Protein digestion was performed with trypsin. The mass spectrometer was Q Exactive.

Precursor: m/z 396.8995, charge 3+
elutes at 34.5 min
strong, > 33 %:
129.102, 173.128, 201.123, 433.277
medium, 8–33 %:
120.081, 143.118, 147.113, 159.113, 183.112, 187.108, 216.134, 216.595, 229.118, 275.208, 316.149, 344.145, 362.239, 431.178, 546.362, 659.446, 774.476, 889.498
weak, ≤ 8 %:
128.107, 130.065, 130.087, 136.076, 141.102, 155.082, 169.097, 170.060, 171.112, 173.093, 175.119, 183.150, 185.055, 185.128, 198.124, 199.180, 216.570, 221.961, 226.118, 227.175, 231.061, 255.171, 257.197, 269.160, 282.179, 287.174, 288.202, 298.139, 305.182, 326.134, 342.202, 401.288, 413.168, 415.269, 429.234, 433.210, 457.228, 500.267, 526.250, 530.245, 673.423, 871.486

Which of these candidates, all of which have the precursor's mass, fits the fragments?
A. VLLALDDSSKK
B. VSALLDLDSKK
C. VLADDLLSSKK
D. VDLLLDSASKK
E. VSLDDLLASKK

Answer: E
Matched b and y ions per candidate: 3 for A, 4 for B, 3 for C, 4 for D and 10 for E.

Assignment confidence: very strong
Identified fragments: y1-H2O at 129.102, y1-NH3 at 130.087, y1 at 147.113, a2 at 159.113, b2-H2O at 169.097, b2 at 187.108, y2-H2O at 257.197, internal ASK-H2O at 269.160, y2 at 275.208, b3-H2O at 282.179, internal ASK at 287.174, internal SLD-H2O at 298.139, internal SLD at 316.149, internal DLL at 342.202, internal LDD at 344.145, y3 at 362.239, y4-H2O at 415.269, internal SLDD at 431.178, y4 at 433.277, internal LDDL at 457.228, b5 at 530.245, y5 at 546.362, y6 at 659.446, y7 at 774.476, y8-H2O at 871.486, y8 at 889.498